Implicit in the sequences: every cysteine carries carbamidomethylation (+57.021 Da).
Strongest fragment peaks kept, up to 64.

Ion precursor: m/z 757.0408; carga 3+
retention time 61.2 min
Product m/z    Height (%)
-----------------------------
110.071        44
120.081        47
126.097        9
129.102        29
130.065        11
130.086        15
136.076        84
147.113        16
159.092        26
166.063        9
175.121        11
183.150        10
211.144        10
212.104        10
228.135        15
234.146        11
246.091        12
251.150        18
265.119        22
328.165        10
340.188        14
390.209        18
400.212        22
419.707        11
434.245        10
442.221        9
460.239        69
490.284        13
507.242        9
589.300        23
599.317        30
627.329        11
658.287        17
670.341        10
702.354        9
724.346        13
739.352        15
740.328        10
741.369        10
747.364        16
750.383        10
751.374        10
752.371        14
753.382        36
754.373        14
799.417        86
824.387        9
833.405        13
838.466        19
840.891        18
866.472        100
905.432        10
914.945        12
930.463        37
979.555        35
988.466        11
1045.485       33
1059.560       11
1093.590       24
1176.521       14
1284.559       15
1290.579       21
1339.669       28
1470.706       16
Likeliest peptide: ARLEEPGLLNMDMPLEPSEK
Confidence: almost certain
Other possibilities: none
Modified residues: none
Elemental formula: C97H161N25O33S2
Calculated mass: 2268.1130 Da
Precursor error: -5.5 ppm
Intensity explained: 54%
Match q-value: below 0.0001
From protein: Remodeling and spacing factor 1 (Rsf1, E9PWW9)
Protein positions: 531-550
Taxon: Mus musculus
Neutral mass: 2268.101 Da
What each peak is: 129.102 = y(1)-H2O; 130.086 = y(1)-NH3; 147.113 = y(1); 183.150 = int PL-CO; 211.144 = int PL; 228.135 = int LN; 246.091 = int NM; 340.188 = int PLE; 400.212 = y(7)++; 460.239 = y(4); 490.284 = b(9)++; 599.317 = b(5); 670.341 = b(12)++; 702.354 = y(6); 751.374 = prec-NH3+++; 753.382 = b(7); 799.417 = y(7); 866.472 = b(8); 905.432 = b(16)++; 930.463 = y(8); 979.555 = b(9); 988.466 = b(18)-H2O++; 1045.485 = y(9); 1093.590 = b(10); 1176.521 = y(10); 1290.579 = y(11); 1339.669 = b(12); 1470.706 = b(13)

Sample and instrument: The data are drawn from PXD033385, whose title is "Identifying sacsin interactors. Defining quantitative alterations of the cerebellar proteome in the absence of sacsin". Species in the dataset: Homo sapiens and Mus musculus. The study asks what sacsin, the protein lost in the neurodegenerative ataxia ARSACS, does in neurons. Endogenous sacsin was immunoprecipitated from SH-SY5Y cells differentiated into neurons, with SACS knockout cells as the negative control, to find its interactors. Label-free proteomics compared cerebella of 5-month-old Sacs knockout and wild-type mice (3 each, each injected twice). Conditions of this sample: strain: C57BL/6; material: cerebellum; genotype: wild type; extract: whole tissue lysate (8 M urea); method: Orbitrap Exploris 480. Peptides were produced with trypsin as the protease. The fragmentation method was HCD.